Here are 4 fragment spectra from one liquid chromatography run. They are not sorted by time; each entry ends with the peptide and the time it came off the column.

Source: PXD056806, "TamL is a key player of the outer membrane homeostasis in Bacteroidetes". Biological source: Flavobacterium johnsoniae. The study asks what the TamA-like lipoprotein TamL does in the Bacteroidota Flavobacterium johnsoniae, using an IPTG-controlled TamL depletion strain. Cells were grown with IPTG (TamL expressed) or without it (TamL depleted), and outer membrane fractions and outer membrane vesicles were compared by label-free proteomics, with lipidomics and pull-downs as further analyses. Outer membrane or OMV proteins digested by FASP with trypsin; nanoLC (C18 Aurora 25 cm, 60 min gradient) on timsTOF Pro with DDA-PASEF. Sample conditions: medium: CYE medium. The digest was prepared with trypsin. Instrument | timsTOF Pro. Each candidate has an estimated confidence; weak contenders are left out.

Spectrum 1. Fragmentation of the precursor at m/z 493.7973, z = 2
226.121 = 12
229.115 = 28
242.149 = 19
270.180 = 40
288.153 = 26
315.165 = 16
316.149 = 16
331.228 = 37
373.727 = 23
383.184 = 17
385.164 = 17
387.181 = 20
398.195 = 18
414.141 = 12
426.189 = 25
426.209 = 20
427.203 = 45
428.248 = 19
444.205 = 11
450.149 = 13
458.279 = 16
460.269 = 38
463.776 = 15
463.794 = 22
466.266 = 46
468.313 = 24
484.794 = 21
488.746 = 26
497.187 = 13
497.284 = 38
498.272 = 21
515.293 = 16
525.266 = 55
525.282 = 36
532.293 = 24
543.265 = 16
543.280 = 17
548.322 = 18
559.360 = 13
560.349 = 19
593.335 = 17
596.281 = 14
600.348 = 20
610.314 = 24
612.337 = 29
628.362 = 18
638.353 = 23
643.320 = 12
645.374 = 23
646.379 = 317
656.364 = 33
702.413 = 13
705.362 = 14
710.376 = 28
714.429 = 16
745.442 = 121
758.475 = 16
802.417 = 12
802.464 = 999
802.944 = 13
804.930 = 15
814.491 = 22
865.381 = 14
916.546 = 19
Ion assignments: y3 +AIK (331.228), y4 +E (460.269), y6 +SV (646.379), y7 +V (745.442), y8 +G (802.464), y9^2 +L (458.279), b3 +ALG (242.149), b5 +VS (428.248), b7 +VE (656.364), y6-H2O (628.362), b7-H2O (638.353), prec-H2O^2 (484.794), int LGV (270.180), int SVE (316.149)
Best hit: ALGVSVEAIK [strong] / ALGVSVEALK [very weak]
Elution time: 49.7 minutes

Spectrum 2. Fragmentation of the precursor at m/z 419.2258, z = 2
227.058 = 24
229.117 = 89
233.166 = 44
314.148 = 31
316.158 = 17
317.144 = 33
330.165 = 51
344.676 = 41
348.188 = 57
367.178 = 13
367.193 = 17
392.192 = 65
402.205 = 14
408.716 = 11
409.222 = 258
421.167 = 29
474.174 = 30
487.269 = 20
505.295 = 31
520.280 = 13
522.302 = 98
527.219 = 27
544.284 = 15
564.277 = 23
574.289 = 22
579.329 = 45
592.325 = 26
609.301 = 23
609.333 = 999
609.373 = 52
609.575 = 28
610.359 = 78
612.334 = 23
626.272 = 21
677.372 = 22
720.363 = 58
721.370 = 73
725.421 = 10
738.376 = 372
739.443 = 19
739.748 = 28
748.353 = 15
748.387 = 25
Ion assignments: y3 +FSR (409.222), y4 +L (522.302), y5 +S (609.333), y6 +E (738.376), b2 +VE (229.117), y3-NH3 (392.192), y6-H2O (720.363), int ESL (330.165), int SLF (348.188)
Best hit: VESLFSR [very strong]
Elution time: 36.7 minutes

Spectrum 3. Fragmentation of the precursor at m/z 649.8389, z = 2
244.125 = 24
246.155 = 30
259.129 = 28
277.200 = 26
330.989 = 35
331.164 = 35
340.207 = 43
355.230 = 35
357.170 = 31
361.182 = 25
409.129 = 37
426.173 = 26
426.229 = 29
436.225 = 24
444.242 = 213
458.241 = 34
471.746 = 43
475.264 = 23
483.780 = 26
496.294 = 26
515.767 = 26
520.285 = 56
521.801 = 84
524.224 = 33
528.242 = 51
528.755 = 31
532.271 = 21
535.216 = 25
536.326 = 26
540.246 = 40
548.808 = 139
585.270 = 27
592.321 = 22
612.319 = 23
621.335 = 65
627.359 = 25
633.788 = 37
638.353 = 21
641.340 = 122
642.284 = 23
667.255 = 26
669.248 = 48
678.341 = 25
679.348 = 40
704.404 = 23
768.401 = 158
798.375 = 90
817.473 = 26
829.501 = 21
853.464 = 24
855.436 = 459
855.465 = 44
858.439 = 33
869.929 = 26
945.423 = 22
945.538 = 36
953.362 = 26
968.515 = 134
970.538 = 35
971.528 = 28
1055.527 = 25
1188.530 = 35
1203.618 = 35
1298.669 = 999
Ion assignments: y2 +AR (246.155), y3 +D (361.182), y5 +FL (621.335), y6 +F (768.401), y7 +S (855.436), y8 +L (968.515), y9^2 +K (548.808), b3 +SDK (331.164), b4 +L (444.242), b6 +SF (678.341), b4-H2O (426.229), prec (1298.669)
Best hit: SDKLSFFLDAR [very strong]
Elution time: 64.2 minutes

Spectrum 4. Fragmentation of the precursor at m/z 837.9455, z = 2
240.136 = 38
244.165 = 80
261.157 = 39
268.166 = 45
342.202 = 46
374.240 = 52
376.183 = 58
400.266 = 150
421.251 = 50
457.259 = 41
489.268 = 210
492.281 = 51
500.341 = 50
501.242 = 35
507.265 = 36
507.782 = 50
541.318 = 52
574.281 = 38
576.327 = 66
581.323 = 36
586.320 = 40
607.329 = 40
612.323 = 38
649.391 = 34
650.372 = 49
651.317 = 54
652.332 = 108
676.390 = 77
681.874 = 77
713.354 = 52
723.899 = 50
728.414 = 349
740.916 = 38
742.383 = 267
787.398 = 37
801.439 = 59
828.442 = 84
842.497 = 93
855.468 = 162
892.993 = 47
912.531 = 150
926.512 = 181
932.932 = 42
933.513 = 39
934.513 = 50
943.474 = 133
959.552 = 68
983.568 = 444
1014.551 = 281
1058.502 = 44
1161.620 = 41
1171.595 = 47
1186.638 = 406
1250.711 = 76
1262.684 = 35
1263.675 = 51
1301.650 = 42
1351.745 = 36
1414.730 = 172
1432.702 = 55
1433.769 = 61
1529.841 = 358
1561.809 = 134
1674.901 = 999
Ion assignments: y2 +PK (244.165), y6 (742.383), y7 +I (855.468), y8 +A (926.512), y10 +PY (1186.638), y11 +D (1301.650), y11^2 (651.317), y12 +L (1414.730), y13 +F (1561.809), b2 +LF (261.157), b3 +L (374.240), b4 +D (489.268), b5 +P (586.320), b8 +YAI (933.513), int FLD (376.183)
Best hit: LFLDPYAIHFVDPK [very strong]
Elution time: 76.1 minutes